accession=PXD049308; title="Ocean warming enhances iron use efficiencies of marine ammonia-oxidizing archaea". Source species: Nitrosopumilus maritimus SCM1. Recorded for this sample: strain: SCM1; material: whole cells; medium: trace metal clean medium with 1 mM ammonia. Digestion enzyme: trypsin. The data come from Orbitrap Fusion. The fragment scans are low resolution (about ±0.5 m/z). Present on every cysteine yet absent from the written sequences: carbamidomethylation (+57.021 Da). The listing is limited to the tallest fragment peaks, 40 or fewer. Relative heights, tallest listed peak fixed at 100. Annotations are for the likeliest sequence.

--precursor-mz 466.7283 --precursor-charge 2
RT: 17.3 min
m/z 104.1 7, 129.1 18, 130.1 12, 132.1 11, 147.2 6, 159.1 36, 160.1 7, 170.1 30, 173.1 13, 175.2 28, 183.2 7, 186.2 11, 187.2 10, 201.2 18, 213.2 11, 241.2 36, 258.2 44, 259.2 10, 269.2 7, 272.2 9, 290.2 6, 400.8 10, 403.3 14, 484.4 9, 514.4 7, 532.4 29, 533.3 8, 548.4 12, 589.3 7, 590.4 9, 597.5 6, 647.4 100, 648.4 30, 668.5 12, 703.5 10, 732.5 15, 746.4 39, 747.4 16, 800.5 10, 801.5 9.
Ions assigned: y1 (175.2), a2 (258.2), b2-NH3 (269.2), y2-H2O (272.2), y2 (290.2), y3 (403.3), y4-H2O (514.4), y4 (532.4), y4 isotope (533.3), y5 (647.4), y5 isotope (648.4), y6 (746.4), y6 isotope (747.4)
Candidates, best first:
  WVDELDR: firm
Precursor error: +2.3 ppm
Intensity explained: 49%
Bonds covered: 6 of 6
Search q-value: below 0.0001
Source protein: Uncharacterized protein (Nmar_1506, A9A4U8)
Residues whose order the peaks leave open: none